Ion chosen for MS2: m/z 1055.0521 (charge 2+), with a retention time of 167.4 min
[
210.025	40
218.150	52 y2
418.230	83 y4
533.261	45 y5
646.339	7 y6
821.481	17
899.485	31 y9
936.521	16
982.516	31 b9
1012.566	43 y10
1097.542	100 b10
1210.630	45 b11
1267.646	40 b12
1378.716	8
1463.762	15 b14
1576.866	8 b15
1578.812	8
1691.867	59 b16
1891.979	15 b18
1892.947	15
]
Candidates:
* LGC[+57.0215]PDRLAVDIGPVIDAEAK: 0.90
Modifications: carbamidomethylation on C3; Formula: C91H153N25O30S; Calculated monoisotopic mass: 2108.0936 Da; Matched intensity: 85%; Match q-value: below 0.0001; Protein: Bifunctional protein PutA (putA, Q88D80); Organism: Pseudomonas putida; Measured neutral mass: 2108.090 Da; Residues whose order the peaks leave open: L1-V9, P13-V14, A17-E18, A19-K20

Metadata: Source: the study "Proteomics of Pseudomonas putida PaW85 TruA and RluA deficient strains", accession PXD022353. Sample organism: Pseudomonas putida KT2440. Sample details: strain: PaW85 (KT2440 isogenic); material: whole cells; genotype: wild type; medium: M9 glucose + casamino acids; time: mid-log phase. The enzyme used for digestion was trypsin. Instrument: LTQ Orbitrap XL.